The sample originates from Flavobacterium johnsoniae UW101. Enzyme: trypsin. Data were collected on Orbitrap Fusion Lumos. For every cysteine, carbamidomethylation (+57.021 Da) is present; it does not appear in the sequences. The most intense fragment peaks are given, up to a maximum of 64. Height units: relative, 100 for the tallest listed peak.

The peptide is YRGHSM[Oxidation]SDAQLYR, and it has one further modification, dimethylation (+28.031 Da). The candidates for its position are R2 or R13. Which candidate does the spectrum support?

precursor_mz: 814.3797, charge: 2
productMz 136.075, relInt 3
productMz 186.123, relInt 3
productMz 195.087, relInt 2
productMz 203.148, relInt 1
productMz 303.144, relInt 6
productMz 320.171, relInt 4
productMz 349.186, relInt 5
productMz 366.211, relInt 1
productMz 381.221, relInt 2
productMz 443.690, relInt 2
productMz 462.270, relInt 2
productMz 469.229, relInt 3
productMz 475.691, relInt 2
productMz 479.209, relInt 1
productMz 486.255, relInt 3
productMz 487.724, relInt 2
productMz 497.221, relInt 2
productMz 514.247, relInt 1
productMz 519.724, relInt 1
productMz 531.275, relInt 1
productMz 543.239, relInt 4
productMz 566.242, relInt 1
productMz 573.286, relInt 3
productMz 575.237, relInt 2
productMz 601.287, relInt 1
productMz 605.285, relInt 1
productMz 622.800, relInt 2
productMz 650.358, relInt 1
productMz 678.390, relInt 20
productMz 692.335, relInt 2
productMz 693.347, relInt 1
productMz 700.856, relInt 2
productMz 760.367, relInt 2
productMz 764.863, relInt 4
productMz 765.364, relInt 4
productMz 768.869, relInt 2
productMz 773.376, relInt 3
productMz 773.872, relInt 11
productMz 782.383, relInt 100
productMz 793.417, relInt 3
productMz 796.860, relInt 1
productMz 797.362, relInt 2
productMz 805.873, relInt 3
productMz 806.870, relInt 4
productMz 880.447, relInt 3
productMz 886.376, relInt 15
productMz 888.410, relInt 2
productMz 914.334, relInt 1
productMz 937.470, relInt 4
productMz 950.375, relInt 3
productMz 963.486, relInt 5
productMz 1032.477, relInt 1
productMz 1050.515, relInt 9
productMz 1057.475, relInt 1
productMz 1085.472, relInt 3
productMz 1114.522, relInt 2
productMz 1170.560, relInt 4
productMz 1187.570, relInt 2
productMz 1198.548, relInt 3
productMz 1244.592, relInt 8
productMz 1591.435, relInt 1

Supporting ion data: b2 at 320.171, y5 at 678.390 and y7 at 880.447. Fit: R13, not R2. So it is R13: YRGHSM[Oxidation]SDAQLYR[Dimethyl].

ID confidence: probable
Ions assigned:
136.075 imm(Y)
186.123 y1-NH3
203.148 y1
303.144 b2-NH3
320.171 b2
349.186 y2-NH3
366.211 y2
462.270 y3-NH3
475.691 b8^2+
486.255 a4
497.221 b4-NH3
514.247 b4
573.286 a5
575.237 b10^2+
601.287 b5
678.390 y5
782.383 prec-CH4SO^2+
793.417 y6
805.873 prec-NH3^2+
880.447 y7
886.376 b8-CH4SO
950.375 b8
963.486 y8-CH4SO
1050.515 y9-CH4SO
1085.472 b10-CH4SO
1114.522 y9
1187.570 y10-CH4SO
1198.548 b11-CH4SO
1244.592 y11-CH4SO